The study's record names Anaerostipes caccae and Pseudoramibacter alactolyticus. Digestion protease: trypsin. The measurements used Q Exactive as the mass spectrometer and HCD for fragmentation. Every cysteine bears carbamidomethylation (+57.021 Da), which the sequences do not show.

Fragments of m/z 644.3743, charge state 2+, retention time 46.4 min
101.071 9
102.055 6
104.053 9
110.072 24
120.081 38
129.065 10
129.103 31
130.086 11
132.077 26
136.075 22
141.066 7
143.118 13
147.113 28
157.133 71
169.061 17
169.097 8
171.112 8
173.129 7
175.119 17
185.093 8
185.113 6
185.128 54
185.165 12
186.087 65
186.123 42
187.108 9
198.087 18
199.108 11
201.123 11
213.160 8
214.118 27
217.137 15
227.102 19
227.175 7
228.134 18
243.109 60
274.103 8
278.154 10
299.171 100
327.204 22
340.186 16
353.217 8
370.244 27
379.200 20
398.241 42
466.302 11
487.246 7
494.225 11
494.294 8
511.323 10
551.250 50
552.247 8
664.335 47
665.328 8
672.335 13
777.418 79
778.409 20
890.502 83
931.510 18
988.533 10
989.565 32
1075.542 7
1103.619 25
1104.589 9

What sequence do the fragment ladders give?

The precursor at m/z 644.3743, charge 2+, has a neutral mass of 1286.734 Da.

Start at 19.018 (water plus a proton) and follow the y series from the C-terminus:
y1 147.113: +128.095 = K
y2 278.154: +131.041 = M
y3 379.200: +101.046 = T
y4 494.225: +115.025 = D
y5 551.250: +57.025 = G
y6 664.335: +113.085 = L/I
y7 777.418: +113.083 = L/I
y8 890.502: +113.084 = L/I
y9 989.565: +99.063 = V
y10 1103.619: +114.054 = N
MH+ - last y ion: 184.12 = a mass that would fit A + L/I

The b series is read from the N-terminus and starts from a proton (1.007):
b2 185.128: +184.121 = a mass that would fit A + L/I
b3 299.171: +114.043 = N
b4 398.241: +99.070 = V
b5 511.323: +113.082 = L/I

Sequence with mass gaps: (184.121 Da)NVLLLGDTMK. L stands for leucine or isoleucine, which have the same mass.

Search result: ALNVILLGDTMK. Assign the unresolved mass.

184.121 Da is AL, whose residues add up to 184.121.
Whole peptide: calculated 1286.727 Da, measured 1286.734.

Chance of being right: 0.99
Annotated peaks:
104.053,imm. M
129.103,y1-H2O
130.086,y1-NH3
143.118,internal LG-CO
147.113,y1
157.133,a2
171.112,internal LG
185.128,b2
185.165,internal VI-CO
186.123,internal NV-CO
213.160,internal VI
214.118,internal NV
227.175,internal IL
228.134,internal LN
274.103,internal GDT
278.154,y2
299.171,b3
327.204,internal LNV
370.244,a4
379.200,y3
398.241,b4
494.225,y4
494.294,b5-NH3
511.323,b5
551.250,y5
664.335,y6
777.418,y7
890.502,y8
989.565,y9
1103.619,y10